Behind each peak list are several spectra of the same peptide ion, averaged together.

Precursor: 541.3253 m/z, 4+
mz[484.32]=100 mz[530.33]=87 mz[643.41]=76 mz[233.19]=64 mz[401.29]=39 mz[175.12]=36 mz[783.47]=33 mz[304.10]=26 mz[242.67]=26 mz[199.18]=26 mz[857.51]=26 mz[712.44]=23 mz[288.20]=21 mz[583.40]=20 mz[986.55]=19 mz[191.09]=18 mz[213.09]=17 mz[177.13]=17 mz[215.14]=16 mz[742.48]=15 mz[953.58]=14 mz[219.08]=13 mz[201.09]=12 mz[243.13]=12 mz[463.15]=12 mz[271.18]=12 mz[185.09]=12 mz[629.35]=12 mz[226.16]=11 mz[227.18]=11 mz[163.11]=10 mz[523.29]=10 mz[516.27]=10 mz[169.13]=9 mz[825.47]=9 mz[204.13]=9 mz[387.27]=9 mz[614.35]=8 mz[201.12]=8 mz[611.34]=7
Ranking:
#1 LTTAELPVIASLGIAEVPVIR, 99%
Modifications: none; Elemental formula: C99H172N24O29; Backbone bonds with an ion: 12 of 20; Protein: Molybdopterin molybdenumtransferase (moeA, P12281); Residues the ladder does not order: L1-T2, T3-E5, P7-V8, I9-L12, G13-I14
Interpreted peaks:
- y1, 175.12
- b2, 215.14
- y4 2+, 242.67
- y2-NH3, 271.18
- y2, 288.20
- y3, 387.27
- y4, 484.32
- b5, 516.27
- y5, 583.40
- b6-H2O, 611.34
- b6, 629.35
- y6, 712.44
- y7, 783.47
- b8, 825.47
- y9, 953.58

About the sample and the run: The sample derives from Escherichia coli. Note that fragmentation was by HCD.